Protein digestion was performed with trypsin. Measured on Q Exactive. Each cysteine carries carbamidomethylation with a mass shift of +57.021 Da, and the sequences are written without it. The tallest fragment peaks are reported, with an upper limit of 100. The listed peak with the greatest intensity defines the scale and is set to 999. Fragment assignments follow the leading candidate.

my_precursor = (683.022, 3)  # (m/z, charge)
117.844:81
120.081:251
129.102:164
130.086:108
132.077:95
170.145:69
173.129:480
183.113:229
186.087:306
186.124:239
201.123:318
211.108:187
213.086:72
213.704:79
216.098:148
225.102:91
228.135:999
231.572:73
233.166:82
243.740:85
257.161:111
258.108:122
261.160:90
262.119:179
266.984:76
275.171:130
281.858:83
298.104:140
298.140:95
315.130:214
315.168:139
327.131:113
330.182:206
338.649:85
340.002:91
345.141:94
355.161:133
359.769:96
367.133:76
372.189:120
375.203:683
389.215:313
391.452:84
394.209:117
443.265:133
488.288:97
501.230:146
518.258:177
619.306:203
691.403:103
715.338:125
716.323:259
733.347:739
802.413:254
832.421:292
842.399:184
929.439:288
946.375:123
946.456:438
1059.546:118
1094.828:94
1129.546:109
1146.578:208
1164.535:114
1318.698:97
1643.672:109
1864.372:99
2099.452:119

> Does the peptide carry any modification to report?
No, there is none to report.

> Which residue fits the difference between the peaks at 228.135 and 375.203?
The interval measures 147.068 and matches phenylalanine (F), residue mass 147.068.

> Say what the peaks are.
y2 275.171
y3 389.215
y4 518.258
y5 619.306
y6 733.347
y7 832.421
y8 946.456
y9 1059.546
y10 1146.578
b2 228.135
b3 375.203
b4 488.288
b7 802.413
y1-H2O 129.102
y1-NH3 130.086
y2-H2O 257.161
y3-NH3 372.189
y4-NH3 501.230
y6-H2O 715.338
y6-NH3 716.323
y8-NH3 929.439
y10-NH3 1129.546
b2-NH3 211.108
internal SL-CO 173.129
internal SL-H2O 183.113
internal GQ 186.087
internal SL 201.123
internal NT 216.098
internal FL-CO 233.166
internal QE 258.108
internal FL 261.160
internal NF 262.119
internal GQE 315.130
internal SLN 315.168
internal NTE-H2O 327.131
internal NTE 345.141
Imm-F 120.081

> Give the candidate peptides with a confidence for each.
1. INFLGQEVSLNVNTENQK (prob. 99%)

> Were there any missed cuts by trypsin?
No, none.